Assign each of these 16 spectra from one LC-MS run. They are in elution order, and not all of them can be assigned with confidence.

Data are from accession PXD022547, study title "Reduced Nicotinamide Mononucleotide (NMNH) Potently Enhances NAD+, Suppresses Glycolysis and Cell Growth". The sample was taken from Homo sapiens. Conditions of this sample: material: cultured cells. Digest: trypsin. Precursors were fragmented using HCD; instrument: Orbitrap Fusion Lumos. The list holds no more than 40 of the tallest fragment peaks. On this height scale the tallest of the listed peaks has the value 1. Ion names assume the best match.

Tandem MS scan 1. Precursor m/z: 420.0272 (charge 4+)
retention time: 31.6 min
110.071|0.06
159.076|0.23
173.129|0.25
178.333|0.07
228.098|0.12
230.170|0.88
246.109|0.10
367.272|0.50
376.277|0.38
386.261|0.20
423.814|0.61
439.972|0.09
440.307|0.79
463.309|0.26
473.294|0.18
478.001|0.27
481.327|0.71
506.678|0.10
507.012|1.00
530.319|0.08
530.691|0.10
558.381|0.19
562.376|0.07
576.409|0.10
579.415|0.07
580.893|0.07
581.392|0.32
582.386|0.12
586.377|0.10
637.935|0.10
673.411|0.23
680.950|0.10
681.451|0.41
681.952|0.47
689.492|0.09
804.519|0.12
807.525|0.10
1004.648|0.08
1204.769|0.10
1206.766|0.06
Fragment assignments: 376.277 y1+ +K[+229.1629], 367.272 y2++ +K[+229.1629], 423.814 y3++ +I, 481.327 y4++ +D, 440.307 y5+++ +K[+229.1629], 478.001 y6+++ +I, 507.012 y7+++ +S, 530.691 y8+++ +A, 159.076 b2+ +SA, 246.109 b3+ +S, 228.098 b3-H2O+, 473.294 K[+229.1629]D internal, 558.381 SIK[+229.1629] internal, 586.377 IK[+229.1629]D internal, 673.411 SIK[+229.1629]D internal, 230.170 intact tag
Possible sequences:
  SASIK[+229.1629]DIK[+229.1629]K[+229.1629] (firm, 99%)
Monoisotopic mass: 1676.0805 Da
Bond coverage: 8 of 8
Measured neutral mass: 1676.080 Da

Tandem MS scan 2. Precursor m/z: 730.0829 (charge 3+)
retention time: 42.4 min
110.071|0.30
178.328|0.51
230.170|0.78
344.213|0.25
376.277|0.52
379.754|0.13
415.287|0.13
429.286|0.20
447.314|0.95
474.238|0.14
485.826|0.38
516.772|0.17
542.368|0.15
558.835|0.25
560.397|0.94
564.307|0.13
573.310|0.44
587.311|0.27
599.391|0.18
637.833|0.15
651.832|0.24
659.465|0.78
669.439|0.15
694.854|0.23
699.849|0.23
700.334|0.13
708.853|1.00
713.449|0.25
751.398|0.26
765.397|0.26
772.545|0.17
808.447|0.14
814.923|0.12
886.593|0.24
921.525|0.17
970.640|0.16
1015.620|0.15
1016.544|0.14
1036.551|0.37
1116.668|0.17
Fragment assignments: 376.277 y1+ +K[+229.1629], 447.314 y2+ +A, 560.397 y3+ +I, 659.465 y4+ +V, 772.545 y5+ +I, 886.593 y6+ +N, 921.525 b6+, 1036.551 b7+ +D, 587.311 b8++ +H, 651.832 b9++ +E, 708.853 b10++ +N, 765.397 b11++ +I, 814.923 b12++ +V, 699.849 b10-H2O++, 700.334 b10-NH3++, 110.071 imm H, 230.170 intact tag
Possible sequences:
  LGETYK[+229.1629]DHENIVIAK[+229.1629] (firm, 99%)
Monoisotopic mass: 2187.2305 Da
Bond coverage: 9 of 14
Measured neutral mass: 2187.227 Da

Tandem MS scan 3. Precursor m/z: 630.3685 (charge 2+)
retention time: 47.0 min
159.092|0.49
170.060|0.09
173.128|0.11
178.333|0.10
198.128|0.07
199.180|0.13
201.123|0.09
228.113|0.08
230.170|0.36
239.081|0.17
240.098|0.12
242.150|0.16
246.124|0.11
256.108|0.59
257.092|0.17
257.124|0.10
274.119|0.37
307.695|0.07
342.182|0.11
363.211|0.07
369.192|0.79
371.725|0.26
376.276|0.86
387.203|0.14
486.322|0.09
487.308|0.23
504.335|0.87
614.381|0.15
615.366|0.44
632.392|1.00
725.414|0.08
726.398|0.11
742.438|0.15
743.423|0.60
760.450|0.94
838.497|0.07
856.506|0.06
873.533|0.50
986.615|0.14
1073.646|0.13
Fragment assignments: 376.276 y1+ +K[+229.1629], 504.335 y2+ +Q, 632.392 y3+ +Q, 760.450 y4+ +Q, 873.533 y5+ +L, 986.615 y6+ +L, 1073.646 y7+ +S, 274.119 b2+ +WS, 387.203 b3+ +L, 486.322 y2-H2O+, 487.308 y2-NH3+, 614.381 y3-H2O+, 615.366 y3-NH3+, 742.438 y4-H2O+, 743.423 y4-NH3+, 856.506 y5-NH3+, 256.108 b2-H2O+, 369.192 b3-H2O+, 246.124 a2+, 173.128 SL-CO internal, 201.123 SL internal, 242.150 LQ internal, 257.124 QQ internal, 159.092 imm W, 230.170 intact tag
Possible sequences:
  WSLLQQQK[+229.1629] (firm, 99%)
Monoisotopic mass: 1258.7237 Da
Bond coverage: 7 of 7
Measured neutral mass: 1258.722 Da

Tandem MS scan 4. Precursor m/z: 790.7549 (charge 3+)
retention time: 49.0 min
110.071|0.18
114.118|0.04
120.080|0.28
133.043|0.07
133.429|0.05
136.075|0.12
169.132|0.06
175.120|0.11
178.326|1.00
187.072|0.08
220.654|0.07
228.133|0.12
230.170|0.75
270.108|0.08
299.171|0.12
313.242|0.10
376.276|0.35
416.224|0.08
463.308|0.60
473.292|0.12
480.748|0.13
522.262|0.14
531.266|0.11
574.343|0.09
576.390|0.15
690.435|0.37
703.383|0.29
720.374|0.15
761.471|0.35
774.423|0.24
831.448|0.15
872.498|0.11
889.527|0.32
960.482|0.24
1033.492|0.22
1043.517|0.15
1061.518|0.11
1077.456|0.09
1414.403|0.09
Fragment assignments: 376.276 y1+ +K[+229.1629], 463.308 y2+ +S, 576.390 y3+ +L, 690.435 y4+ +N, 761.471 y5+ +A, 889.527 y6+ +Q, 473.292 b2+ +K[+229.1629]D, 574.343 b3+ +T, 703.383 b4+ +E, 774.423 b5+ +A, 831.448 b6+ +G, 416.224 b6++, 960.482 b7+ +E, 480.748 b7++, 1061.518 b8+ +T, 531.266 b8++, 872.498 y6-NH3+, 1043.517 b8-H2O+, 522.262 b8-H2O++, 187.072 GE internal, 228.133 VQ internal, 299.171 VQA internal, 120.080 imm F, 230.170 intact tag
Possible sequences:
  K[+229.1629]DTEAGETFSSVQANLSK[+229.1629] (good, 95%)
Monoisotopic mass: 2369.2480 Da
Bond coverage: 13 of 17
Measured neutral mass: 2369.243 Da

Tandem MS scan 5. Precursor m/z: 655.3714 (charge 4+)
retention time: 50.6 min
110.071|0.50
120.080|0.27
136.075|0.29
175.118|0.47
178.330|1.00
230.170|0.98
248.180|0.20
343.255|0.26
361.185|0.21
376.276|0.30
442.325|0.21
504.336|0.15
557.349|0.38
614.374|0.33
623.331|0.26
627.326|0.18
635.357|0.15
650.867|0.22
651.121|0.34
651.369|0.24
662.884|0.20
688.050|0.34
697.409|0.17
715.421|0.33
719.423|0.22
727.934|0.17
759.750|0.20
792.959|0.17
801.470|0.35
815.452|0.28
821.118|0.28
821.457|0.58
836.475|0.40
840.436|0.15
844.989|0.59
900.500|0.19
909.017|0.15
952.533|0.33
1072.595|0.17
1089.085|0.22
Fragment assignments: 175.118 y1+ +R, 361.185 y3+ +GE, 1072.595 y7+, 727.934 y10++ +IIR, 801.470 y11++ +F, 844.989 y12++ +S, 909.017 y13++ +Q, 952.533 y14++ +S, 635.357 y14+++, 688.050 y16+++ +GT, 1089.085 y17++ +N[+0.9840], 343.255 b1+ +[+229.1629]-L, 442.325 b2+ +V, 557.349 b3+ +N[+0.9840], 614.374 b4+ +G, 715.421 b5+ +T, 815.452 b18+++, 662.884 y9-NH3++, 719.423 y10-NH3++, 792.959 y11-NH3++, 836.475 y12-NH3++, 900.500 y13-NH3++, 697.409 b5-H2O+, 650.867 p-H2O++++, 651.121 p-NH3++++, 120.080 imm F, 230.170 intact tag, 651.369 p-NH3++++ M+1
Possible sequences:
  [+229.1629]-LVN[+0.9840]GTSQSFIIRPQK[+229.1629]EGER (firm, 99%)
Monoisotopic mass: 2617.4593 Da
Bond coverage: 12 of 18
Measured neutral mass: 2617.456 Da

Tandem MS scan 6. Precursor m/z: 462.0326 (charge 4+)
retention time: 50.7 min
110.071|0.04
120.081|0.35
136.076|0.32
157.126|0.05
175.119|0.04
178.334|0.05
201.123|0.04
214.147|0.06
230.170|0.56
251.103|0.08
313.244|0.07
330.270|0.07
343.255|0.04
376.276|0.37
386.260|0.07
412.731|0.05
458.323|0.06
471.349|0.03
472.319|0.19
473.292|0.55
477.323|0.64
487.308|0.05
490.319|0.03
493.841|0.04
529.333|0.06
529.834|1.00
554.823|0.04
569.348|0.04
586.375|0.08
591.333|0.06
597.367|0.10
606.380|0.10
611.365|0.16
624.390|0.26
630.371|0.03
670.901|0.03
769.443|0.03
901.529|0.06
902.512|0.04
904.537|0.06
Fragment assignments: 376.276 y1+ +K[+229.1629], 477.323 y2+ +T, 624.390 y3+ +F, 630.371 y6++ +K[+229.1629]DY, 473.292 b2+ +K[+229.1629]D, 586.375 b3+ +L, 472.319 b4++ +K[+229.1629], 529.834 b5++ +D, 611.365 b6++ +Y, 606.380 y3-H2O+, 769.443 y4-H2O+, 569.348 b3-NH3+, 330.270 a1+, 471.349 LK[+229.1629] internal, 120.081 imm F, 136.076 imm Y, 230.170 intact tag
Possible sequences:
  K[+229.1629]DLK[+229.1629]DYFTK[+229.1629] (fair, 65%)
  [+229.1629]-KDLK[+229.1629]DYFTK[+229.1629] (speculative, 30%)
Positional isomers that this scan does not fully resolve.
Measured neutral mass: 1844.101 Da

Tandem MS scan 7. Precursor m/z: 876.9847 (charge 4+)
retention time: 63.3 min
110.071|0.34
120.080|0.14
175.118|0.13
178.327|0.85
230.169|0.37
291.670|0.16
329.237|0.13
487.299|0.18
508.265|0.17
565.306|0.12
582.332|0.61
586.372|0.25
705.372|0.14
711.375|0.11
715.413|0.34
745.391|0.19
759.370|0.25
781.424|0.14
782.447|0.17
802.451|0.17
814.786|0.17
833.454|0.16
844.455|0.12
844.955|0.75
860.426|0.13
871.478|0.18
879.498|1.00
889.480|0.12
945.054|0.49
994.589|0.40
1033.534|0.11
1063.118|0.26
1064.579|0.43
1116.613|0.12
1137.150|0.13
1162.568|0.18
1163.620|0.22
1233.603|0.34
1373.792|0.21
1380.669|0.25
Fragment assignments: 175.118 y1+ +R, 582.332 y6+, 291.670 y6++, 782.447 y8+ +SI, 879.498 y9+ +P, 1064.579 y11+ +GQ, 1373.792 y14+ +PIV, 945.054 y17++ +GK[+229.1629]T, 994.589 y18++ +V, 1063.118 y19++ +H, 329.237 b1+ +[+229.1629]-V, 487.299 b3+ +AS, 586.372 b4+ +V, 715.413 b5+ +E, 802.451 b6+ +S, 889.480 b7+ +S, 1033.534 b9+ +SG, 1162.568 b10+ +E, 1233.603 b11+ +A, 1380.669 b12+ +F, 759.370 b13++ +H, 711.375 b17+++, 781.424 b19+++ +PI, 833.454 b21+++ +VG, 565.306 y6-NH3+, 110.071 imm H, 120.080 imm F, 230.169 intact tag
Possible sequences:
  [+229.1629]-VASVESSSGEAFHVGK[+229.1629]TPIVGQPSIPGGPVR (firm, 99%)
Monoisotopic mass: 3503.9142 Da
Bond coverage: 20 of 30
Measured neutral mass: 3503.910 Da
Cleavage: one end was not made by the enzyme

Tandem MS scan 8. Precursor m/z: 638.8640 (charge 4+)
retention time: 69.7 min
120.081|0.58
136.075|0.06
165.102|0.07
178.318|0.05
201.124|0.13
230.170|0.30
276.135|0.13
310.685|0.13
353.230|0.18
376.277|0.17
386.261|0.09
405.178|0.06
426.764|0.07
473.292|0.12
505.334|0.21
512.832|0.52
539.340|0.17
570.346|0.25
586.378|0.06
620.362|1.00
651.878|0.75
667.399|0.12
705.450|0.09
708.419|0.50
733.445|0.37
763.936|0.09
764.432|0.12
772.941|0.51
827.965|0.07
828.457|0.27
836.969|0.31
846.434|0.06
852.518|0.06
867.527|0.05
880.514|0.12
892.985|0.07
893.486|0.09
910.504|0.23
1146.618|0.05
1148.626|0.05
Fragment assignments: 376.277 y1+ +K[+229.1629], 539.340 y2+ +Y, 667.399 y3+ +Q, 512.832 y4++ +K[+229.1629], 570.346 y5++ +D, 651.878 y6++ +Y, 708.419 y7++ +I, 772.941 y8++ +E, 836.969 y9++ +Q, 910.504 y10++ +F, 505.334 b2+ +FK[+229.1629], 620.362 b3+ +D, 310.685 b3++, 733.445 b4+ +I, 880.514 b5+ +F, 763.936 y8-H2O++, 764.432 y8-NH3++, 827.965 y9-H2O++, 828.457 y9-NH3++, 705.450 a4+, 852.518 a5+, 276.135 FQ internal, 405.178 FQE internal, 473.292 K[+229.1629]D internal, 586.378 K[+229.1629]DI internal, 120.081 imm F, 136.075 imm Y, 230.170 intact tag
Possible sequences:
  FK[+229.1629]DIFQEIYDK[+229.1629]QYK[+229.1629] (firm, 99%)
Monoisotopic mass: 2551.4295 Da
Bond coverage: 12 of 13
Measured neutral mass: 2551.427 Da

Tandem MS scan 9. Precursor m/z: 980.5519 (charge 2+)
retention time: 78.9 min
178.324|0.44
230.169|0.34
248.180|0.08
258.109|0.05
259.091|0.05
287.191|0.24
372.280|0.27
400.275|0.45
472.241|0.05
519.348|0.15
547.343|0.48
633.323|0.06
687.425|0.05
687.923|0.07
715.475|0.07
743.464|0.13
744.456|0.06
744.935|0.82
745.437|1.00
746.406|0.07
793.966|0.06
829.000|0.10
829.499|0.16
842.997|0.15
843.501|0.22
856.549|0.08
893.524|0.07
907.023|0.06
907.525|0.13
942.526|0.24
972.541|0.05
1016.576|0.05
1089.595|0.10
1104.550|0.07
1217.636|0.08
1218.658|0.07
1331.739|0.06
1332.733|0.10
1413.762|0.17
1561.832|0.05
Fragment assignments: 472.241 y4+, 1104.550 y7+ +C[+57.0215]K[+229.1629]D, 1217.636 y8+ +L, 1413.762 y10+ +PV, 287.191 b1+ +[+229.1629]-G, 400.275 b2+ +I, 547.343 b3+ +F, 743.464 b5+ +PV, 856.549 b6+ +L, 1016.576 b7+ +C[+57.0215], 687.425 b8++ +K[+229.1629], 744.935 b9++ +D, 842.997 b11++ +PV, 907.023 b12++ +Q, 258.109 y2-H2O+, 259.091 y2-NH3+, 372.280 a2+, 519.348 a3+, 633.323 C[+57.0215]K[+229.1629]D internal, 746.406 LC[+57.0215]K[+229.1629]D internal, 942.526 PVLC[+57.0215]K[+229.1629]D internal, 230.169 intact tag, 687.923 b8++ M+1, 745.437 b9++ M+1, 843.501 b11++ M+1, 907.525 b12++ M+1
Possible sequences:
  [+229.1629]-GIFPVLC[+57.0215]K[+229.1629]DPVQE (firm, 99%)
Monoisotopic mass: 1959.0905 Da
Bond coverage: 10 of 12
Measured neutral mass: 1959.089 Da
Cleavage: one end was not made by the enzyme

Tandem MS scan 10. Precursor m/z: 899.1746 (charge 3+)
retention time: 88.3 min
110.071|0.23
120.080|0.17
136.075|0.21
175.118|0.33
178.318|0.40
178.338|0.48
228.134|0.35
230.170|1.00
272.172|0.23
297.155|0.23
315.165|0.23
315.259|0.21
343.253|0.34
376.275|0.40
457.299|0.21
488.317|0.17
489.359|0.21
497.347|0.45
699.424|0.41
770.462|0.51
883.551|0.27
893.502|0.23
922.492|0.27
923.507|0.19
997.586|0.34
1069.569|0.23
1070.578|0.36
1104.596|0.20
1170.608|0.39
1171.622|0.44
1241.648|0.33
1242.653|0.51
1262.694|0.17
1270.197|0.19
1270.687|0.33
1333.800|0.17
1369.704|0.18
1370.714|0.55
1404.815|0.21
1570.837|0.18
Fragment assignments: 376.275 y1+ +K[+229.1629], 489.359 y2+ +I, 497.347 y4++ +FK[+229.1629], 1333.800 y8+, 1404.815 y9+ +A, 343.253 b1+ +[+229.1629]-L, 457.299 b2+ +N, 699.424 b4+ +LE, 770.462 b5+ +A, 883.551 b6+ +I, 997.586 b7+ +N, 315.259 a1+, 893.502 p-NH3+++, 120.080 imm F, 136.075 imm Y, 230.170 intact tag
Possible sequences:
  [+229.1629]-LNLEAINYMAAD[-18.0106]GDFK[+229.1629]IK[+229.1629] (tentative, 45%)
  [+229.1629]-LNLEAINYMAADGD[-18.0106]FK[+229.1629]IK[+229.1629] (tentative, 45%)
  anything else (speculative, 10%)
Positional isomers that this scan does not fully resolve.
Measured neutral mass: 2694.502 Da

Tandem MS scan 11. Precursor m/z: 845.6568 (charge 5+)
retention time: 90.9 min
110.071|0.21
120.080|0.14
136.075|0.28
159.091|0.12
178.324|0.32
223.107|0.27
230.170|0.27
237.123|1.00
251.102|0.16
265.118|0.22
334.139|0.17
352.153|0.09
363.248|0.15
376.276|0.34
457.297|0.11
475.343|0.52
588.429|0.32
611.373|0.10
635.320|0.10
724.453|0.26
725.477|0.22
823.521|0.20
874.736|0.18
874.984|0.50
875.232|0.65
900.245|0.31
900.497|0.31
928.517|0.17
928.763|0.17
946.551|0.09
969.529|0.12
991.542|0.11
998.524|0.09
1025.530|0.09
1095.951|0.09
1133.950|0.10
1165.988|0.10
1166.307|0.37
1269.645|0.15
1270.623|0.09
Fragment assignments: 376.276 y1+ +K[+229.1629], 475.343 y2+ +V, 588.429 y3+ +L, 725.477 y4+ +H, 363.248 y4++, 1165.988 y23+++, 265.118 b2+ +TY, 352.153 b3+ +S, 334.139 b3-H2O+, 237.123 a2+, 223.107 YS-CO internal, 251.102 YS internal, 110.071 imm H, 120.080 imm F, 136.075 imm Y, 159.091 imm W, 230.170 intact tag
Possible sequences:
  TYSYLTPDLWK[+229.1629]ETVFTK[+229.1629]SPYQEFTDHLVK[+229.1629] (good, 90%)
Monoisotopic mass: 4223.2439 Da
Bond coverage: 7 of 28
Measured neutral mass: 4223.248 Da

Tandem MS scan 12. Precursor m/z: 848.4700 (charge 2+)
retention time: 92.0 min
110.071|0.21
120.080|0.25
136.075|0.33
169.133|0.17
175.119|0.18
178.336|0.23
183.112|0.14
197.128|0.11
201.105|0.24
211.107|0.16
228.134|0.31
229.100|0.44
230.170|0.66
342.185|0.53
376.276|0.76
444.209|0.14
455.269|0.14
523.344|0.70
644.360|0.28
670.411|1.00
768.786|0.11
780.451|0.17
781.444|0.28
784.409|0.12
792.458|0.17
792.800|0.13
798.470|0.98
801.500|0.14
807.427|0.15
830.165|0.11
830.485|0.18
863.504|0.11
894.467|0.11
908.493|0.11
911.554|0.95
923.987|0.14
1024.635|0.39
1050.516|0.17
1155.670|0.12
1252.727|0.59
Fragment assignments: 376.276 y1+ +K[+229.1629], 523.344 y2+ +F, 670.411 y3+ +F, 798.470 y4+ +Q, 911.554 y5+ +L, 1024.635 y6+ +L, 1155.670 y7+ +M, 1252.727 y8+ +P, 228.134 b2+ +LN, 444.209 b4+ +TD, 781.444 y4-NH3+, 211.107 b2-NH3+, 201.105 PM-CO internal, 229.100 PM internal, 342.185 PML internal, 455.269 PMLL internal, 120.080 imm F, 230.170 intact tag
Possible sequences:
  LNTDPMLLQFFK[+229.1629] (firm, 99%)
Monoisotopic mass: 1694.9269 Da
Bond coverage: 9 of 11
Measured neutral mass: 1694.925 Da

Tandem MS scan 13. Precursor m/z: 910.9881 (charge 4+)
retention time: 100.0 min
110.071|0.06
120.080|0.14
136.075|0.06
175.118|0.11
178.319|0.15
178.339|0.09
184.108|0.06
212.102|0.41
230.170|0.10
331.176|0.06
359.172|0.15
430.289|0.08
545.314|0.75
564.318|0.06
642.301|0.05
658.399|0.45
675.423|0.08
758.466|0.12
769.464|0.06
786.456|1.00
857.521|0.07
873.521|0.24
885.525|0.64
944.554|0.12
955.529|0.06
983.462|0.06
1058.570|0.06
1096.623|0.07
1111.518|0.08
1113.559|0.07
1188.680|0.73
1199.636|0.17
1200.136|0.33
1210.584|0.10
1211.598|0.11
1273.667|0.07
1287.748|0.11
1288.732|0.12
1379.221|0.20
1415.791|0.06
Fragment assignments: 175.118 y1+ +R, 564.318 y4+ +FIE, 873.521 y7+ +PIV, 944.554 y8+ +A, 1188.680 y10+ +PF, 1287.748 y11+ +V, 1415.791 y12+ +Q, 1113.559 b18++, 758.466 y6-H2O+, 1379.221 y22-NH3++, 359.172 PNF internal, 110.071 imm H, 120.080 imm F, 230.170 intact tag
Possible sequences:
  SLDIQVPNFPADETK[+229.1629]GFHQVPFAPIVFIER (tentative, 60%)
  anything else (tentative, 40%)
Measured neutral mass: 3639.923 Da

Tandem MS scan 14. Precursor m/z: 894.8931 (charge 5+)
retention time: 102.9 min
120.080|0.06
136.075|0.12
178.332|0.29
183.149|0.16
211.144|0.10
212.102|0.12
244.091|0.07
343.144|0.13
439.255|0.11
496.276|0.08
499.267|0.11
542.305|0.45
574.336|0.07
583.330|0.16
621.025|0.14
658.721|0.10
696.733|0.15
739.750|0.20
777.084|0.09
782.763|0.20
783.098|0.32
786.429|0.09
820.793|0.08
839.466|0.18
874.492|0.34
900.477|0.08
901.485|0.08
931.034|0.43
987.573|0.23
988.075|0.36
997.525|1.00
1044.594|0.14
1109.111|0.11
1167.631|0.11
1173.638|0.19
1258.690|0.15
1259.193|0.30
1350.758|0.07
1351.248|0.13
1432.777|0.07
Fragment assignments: 542.305 y5+, 786.429 y7+ +MI, 900.477 y8+ +N, 997.525 y9+ +P, 499.267 y9++, 1167.631 y11+ +GI, 874.492 b11++, 583.330 b11+++, 931.034 b12++ +L, 621.025 b12+++, 987.573 b13++ +I, 658.721 b13+++, 1044.594 b14++ +N, 696.733 b14+++, 1109.111 b15++ +E, 739.750 b15+++, 1173.638 b16++ +E, 782.763 b16+++, 1258.690 b18++ +LG, 839.466 b18+++, 1350.758 b20++ +IA, 183.149 PL-CO internal, 211.144 PL internal, 212.102 PN internal, 244.091 NE internal, 343.144 PNM internal, 439.255 PIID internal, 496.276 PIIDG internal, 136.075 imm Y, 783.098 b16+++ M+1, 901.485 y8+ M+1, 988.075 b13++ M+1, 1259.193 b18++ M+1, 1351.248 b20++ M+1
Possible sequences:
  [+229.1629]-K[+229.1629]PLRYEASTNELINEELGIAYPIIDGIPNMIPQAAR as its M+2 isotope (good, 90%)
Monoisotopic mass: 4467.4242 Da
Bond coverage: 13 of 35
Measured neutral mass: 4469.429 Da (M+2 peak)

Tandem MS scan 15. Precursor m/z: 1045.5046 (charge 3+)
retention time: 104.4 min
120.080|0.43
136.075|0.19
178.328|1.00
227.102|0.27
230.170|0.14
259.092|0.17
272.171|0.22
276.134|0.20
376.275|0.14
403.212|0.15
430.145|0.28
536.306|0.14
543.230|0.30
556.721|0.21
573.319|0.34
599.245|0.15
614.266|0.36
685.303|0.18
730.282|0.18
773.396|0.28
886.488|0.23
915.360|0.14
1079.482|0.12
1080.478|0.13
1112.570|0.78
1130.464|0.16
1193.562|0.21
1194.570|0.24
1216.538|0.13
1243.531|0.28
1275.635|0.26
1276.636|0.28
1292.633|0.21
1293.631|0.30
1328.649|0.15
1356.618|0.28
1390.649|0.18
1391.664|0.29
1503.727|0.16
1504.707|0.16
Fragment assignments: 272.171 y2+ +PR, 403.212 y3+ +M, 573.319 y5+ +GI, 773.396 y7+ +AE, 886.488 y8+ +I, 1112.570 y10+ +PE, 1275.635 y11+ +Y, 1390.649 y12+ +D, 1503.727 y13+ +I, 1276.636 y22++, 730.282 b4+, 915.360 b6+ +GQ, 1130.464 b8+ +QS, 1243.531 b9+ +L, 1356.618 b10+ +L, 1292.633 b10-CH4SO+, 227.102 PE internal, 276.134 FQ internal, 120.080 imm F, 136.075 imm Y, 230.170 intact tag, 1293.631 b10-CH4SO+ M+1, 1391.664 y12+ M+1
Possible sequences:
  [+229.1629]-DSEM[+15.9949]GQQSLLFQIDYPEIAEGIMPR plus a sodium ion in place of a proton (+21.982 Da), site not determined (good, 90%)
Measured neutral mass: 3133.492 Da

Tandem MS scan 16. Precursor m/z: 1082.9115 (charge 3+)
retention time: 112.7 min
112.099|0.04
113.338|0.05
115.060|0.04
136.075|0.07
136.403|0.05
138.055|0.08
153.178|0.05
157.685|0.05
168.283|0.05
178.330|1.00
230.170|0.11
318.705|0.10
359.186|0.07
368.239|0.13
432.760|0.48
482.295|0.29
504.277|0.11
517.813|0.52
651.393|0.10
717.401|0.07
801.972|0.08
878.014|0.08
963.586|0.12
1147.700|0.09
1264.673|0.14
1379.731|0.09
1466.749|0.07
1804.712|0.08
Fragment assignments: 504.277 y4+, 1466.749 y13+, 318.705 b4++, 368.239 b5++ +V, 432.760 b6++ +E, 963.586 b7+ +V, 482.295 b7++, 517.813 b8++ +A, 1147.700 b9+ +L, 651.393 b11-H2O++, 136.075 imm Y, 230.170 intact tag
Possible sequences:
  [+229.1629]-VVHAVEVALATFNAESN[+0.9840]GSYLQLVEISR (tentative, 40%)
  anything else (tentative, 60%)
Measured neutral mass: 3245.713 Da